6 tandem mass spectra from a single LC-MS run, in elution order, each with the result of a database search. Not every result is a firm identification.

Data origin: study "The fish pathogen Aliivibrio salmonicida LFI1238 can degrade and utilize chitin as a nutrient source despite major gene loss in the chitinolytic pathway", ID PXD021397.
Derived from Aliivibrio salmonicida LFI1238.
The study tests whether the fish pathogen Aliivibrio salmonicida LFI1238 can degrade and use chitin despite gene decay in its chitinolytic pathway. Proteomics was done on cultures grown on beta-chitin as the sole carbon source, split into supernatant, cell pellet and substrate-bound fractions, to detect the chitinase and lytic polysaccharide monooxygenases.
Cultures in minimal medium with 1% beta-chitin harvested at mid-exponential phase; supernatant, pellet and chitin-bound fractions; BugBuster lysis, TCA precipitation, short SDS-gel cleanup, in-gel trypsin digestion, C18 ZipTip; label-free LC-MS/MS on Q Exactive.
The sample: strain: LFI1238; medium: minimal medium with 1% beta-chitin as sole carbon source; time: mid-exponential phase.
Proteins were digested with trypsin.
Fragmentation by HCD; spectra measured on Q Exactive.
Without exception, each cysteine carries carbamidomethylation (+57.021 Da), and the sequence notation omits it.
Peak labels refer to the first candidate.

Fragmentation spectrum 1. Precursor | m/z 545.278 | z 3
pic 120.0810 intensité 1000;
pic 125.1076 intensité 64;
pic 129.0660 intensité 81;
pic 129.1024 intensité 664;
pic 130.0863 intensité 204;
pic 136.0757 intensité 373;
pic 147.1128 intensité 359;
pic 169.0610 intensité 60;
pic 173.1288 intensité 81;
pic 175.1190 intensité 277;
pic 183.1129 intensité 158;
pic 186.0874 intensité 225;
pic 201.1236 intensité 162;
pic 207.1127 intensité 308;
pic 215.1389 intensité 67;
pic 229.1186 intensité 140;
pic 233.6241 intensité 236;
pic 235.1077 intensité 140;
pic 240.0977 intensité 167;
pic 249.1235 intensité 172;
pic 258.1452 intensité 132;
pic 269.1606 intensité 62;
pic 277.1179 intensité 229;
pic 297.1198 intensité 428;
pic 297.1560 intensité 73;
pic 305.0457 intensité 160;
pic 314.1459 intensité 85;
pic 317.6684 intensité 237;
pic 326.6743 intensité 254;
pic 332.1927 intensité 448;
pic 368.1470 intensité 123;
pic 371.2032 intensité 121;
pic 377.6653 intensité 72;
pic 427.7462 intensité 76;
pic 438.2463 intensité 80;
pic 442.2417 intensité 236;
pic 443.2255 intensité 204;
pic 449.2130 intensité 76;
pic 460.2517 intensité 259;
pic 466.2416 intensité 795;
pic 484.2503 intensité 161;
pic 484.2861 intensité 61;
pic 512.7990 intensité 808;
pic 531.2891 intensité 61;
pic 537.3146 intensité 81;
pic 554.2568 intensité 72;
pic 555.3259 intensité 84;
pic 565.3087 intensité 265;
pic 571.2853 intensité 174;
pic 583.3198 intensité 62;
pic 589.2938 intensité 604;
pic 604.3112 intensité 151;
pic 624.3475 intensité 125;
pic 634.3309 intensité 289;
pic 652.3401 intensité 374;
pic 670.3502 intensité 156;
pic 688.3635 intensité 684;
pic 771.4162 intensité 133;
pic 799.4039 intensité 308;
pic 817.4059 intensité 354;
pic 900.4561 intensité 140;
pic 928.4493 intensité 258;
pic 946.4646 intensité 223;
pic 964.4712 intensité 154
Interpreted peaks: -
Best candidate: unidentified
Measured neutral mass: 1632.812 Da

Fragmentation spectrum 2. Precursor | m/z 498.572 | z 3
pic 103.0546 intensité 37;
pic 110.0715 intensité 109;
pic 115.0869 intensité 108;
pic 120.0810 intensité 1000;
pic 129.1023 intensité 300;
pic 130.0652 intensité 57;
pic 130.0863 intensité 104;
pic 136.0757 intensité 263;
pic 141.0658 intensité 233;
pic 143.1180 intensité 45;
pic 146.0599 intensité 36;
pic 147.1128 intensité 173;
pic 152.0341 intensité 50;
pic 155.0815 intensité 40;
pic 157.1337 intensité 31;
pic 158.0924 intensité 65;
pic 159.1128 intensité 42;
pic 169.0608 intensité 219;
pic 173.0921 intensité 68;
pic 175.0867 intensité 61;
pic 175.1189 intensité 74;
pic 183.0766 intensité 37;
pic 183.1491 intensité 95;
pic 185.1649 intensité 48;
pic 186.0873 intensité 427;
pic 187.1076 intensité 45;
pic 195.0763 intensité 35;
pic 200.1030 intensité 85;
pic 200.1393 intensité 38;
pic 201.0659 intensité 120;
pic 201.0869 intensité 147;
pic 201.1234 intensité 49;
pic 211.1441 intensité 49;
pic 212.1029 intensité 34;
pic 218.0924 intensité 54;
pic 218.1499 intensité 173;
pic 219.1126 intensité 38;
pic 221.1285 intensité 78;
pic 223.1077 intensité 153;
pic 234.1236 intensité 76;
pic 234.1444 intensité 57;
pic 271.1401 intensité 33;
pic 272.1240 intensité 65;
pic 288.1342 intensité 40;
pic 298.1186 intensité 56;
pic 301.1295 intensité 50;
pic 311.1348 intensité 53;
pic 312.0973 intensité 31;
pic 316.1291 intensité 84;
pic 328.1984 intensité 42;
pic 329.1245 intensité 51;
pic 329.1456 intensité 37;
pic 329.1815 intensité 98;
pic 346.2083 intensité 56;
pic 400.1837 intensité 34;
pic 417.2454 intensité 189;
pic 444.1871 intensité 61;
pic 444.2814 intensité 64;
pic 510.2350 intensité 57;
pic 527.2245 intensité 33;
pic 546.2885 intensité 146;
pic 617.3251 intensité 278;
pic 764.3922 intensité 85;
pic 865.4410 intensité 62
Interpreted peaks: -
Best candidate: no peptide assigned
Measured neutral mass: 1492.694 Da

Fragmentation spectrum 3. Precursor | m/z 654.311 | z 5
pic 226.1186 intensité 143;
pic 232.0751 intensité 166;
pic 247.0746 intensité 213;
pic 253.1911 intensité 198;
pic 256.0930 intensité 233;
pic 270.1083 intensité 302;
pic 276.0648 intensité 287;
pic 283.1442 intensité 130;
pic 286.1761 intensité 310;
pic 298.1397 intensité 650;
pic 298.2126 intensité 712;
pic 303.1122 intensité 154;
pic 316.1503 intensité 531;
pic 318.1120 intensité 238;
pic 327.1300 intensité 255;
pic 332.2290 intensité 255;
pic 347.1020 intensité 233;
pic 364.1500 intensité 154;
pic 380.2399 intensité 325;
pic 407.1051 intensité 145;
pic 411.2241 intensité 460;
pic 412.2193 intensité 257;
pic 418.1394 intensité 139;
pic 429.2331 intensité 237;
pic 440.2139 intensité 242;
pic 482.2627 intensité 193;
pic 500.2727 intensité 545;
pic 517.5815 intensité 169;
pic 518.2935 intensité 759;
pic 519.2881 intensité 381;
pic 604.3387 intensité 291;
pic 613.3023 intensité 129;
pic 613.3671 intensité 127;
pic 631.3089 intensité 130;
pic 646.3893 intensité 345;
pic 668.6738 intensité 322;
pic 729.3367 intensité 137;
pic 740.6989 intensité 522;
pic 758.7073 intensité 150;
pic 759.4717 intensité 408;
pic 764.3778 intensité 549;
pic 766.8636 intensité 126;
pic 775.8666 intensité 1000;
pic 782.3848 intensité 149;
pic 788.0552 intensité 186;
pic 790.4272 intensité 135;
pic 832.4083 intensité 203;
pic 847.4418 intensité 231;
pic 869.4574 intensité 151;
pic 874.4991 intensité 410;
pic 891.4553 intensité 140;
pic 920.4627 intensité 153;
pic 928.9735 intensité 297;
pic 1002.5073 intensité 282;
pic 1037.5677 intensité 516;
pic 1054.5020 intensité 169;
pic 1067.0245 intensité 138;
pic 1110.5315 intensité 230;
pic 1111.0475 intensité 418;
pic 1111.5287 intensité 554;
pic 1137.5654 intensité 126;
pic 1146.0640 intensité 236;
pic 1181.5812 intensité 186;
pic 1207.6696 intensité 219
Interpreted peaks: -
Best candidate: no reliable match
Measured neutral mass: 3266.519 Da

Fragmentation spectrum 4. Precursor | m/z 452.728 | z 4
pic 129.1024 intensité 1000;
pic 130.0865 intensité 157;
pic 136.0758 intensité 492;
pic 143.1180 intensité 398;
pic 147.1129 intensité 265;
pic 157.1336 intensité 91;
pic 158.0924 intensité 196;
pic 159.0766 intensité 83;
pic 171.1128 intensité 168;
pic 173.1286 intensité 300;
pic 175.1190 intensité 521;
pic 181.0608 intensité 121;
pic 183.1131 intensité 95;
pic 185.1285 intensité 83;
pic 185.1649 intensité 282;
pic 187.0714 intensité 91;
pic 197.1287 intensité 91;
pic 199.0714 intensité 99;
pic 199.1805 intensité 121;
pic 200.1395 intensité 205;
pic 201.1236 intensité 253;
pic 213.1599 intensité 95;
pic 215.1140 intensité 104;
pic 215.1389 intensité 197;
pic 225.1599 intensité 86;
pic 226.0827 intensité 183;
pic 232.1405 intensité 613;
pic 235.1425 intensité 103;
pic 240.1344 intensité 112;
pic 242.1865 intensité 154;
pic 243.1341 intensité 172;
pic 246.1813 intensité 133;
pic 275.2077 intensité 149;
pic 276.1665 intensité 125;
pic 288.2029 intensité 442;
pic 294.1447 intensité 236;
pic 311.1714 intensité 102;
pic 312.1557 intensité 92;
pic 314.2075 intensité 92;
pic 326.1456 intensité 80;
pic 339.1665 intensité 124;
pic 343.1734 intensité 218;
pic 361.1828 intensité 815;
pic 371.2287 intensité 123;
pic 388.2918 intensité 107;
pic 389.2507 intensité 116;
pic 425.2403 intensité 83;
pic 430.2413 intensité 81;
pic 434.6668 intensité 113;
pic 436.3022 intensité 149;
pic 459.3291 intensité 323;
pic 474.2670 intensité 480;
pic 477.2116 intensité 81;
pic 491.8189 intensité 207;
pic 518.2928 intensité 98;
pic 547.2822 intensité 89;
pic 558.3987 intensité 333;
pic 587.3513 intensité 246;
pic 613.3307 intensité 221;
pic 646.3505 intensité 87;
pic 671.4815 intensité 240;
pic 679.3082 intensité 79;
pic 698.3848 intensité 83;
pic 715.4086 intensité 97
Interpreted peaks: -
Best candidate: no peptide assigned
Measured neutral mass: 1806.883 Da

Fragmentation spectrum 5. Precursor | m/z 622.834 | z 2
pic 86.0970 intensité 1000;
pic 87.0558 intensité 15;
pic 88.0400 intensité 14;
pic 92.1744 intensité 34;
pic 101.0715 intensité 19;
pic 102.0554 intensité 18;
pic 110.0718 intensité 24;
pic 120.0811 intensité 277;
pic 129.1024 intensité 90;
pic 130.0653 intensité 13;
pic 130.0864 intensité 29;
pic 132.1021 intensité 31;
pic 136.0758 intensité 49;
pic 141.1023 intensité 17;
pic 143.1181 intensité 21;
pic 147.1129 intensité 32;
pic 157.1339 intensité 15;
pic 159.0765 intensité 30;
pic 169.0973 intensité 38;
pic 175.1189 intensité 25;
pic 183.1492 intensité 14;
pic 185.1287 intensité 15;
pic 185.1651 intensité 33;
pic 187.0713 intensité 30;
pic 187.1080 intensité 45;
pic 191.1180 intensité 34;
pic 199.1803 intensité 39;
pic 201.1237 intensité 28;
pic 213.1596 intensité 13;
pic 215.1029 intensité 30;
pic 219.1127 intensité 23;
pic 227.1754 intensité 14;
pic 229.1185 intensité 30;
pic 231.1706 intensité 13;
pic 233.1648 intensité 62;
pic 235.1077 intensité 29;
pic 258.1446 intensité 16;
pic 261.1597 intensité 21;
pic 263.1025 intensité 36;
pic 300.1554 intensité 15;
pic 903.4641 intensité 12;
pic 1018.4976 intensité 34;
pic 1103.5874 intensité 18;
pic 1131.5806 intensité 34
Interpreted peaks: -
Best candidate: no reliable match
Measured neutral mass: 1243.653 Da

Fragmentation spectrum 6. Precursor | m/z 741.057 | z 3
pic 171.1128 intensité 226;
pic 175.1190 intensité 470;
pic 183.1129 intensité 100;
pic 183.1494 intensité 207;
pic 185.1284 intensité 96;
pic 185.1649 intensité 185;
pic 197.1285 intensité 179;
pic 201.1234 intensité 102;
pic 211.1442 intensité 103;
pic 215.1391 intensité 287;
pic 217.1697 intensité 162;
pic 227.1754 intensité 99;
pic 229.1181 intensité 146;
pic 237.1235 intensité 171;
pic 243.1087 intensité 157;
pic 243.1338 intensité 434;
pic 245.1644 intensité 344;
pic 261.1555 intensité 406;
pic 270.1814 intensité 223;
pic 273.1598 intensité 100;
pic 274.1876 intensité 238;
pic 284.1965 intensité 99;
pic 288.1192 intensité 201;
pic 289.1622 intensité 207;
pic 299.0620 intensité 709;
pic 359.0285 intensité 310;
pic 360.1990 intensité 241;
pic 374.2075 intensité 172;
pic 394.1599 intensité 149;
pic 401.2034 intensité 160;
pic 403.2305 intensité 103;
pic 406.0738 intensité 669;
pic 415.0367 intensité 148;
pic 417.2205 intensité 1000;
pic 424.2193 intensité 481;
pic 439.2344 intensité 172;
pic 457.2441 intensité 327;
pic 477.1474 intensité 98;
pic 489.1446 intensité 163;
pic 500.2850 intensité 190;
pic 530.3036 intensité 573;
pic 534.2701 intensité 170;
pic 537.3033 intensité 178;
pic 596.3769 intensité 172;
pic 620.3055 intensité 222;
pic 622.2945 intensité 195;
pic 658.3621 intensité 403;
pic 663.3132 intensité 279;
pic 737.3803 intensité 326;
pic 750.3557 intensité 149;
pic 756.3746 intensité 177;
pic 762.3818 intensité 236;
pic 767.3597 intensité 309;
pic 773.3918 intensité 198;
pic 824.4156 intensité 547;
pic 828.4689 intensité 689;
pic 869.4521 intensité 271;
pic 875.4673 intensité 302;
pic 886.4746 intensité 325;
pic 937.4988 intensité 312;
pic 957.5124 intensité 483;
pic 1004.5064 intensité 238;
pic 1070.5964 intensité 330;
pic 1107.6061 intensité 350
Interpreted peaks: -
Best candidate: none found
Measured neutral mass: 2220.149 Da